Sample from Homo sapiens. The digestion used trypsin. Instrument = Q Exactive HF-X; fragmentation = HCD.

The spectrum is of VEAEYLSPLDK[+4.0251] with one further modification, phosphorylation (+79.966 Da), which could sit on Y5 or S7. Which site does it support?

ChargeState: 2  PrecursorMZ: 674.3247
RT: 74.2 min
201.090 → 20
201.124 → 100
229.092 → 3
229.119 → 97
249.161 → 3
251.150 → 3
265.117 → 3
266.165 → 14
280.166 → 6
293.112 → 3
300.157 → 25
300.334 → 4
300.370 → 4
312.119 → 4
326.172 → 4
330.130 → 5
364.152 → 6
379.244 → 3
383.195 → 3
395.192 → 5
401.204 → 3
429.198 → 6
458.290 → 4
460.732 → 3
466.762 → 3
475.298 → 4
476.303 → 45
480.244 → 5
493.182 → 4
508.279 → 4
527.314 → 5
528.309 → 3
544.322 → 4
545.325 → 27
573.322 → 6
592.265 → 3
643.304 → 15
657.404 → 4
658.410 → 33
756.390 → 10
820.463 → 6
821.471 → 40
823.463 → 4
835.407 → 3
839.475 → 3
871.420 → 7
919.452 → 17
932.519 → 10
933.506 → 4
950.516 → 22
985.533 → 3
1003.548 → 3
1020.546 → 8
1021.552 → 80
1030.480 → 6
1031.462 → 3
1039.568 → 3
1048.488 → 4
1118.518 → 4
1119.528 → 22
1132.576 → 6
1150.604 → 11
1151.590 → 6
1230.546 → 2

Looking at b(5) at 592.265, y(5) at 643.304 and y(6) at 756.390, the match is with S7, not with Y5. Assigned site S7: VEAEYLS[+79.9663]PLDK[+4.0251].

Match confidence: 0.99
Fragment annotation: y(2) 266.165 | y(3) 379.244 | y(4) 476.303 | y(5) 643.304 | y(6) 756.390 | y(7) 919.452 | y(8) 1048.488 | y(9) 1119.528 | b(2) 229.119 | b(3) 300.157 | b(4) 429.198 | b(5) 592.265 | y(4)-H2O 458.290 | y(5)-H3PO4 545.325 | y(6)-H3PO4 658.410 | y(7)-H3PO4 821.471 | y(8)-H3PO4 950.516 | y(8)-H2O 1030.480 | y(8)-NH3 1031.462 | y(9)-H3PO4 1021.552 | y(10)-H3PO4 1150.604 | y(10)-H2O 1230.546 | b(8)-H3PO4 871.420 | a(2) 201.124 | a(4) 401.204 | int EY-CO 265.117 | int EY 293.112 | int EAE-H2O 312.119 | int PLD 326.172 | int EAE 330.130 | int AEY 364.152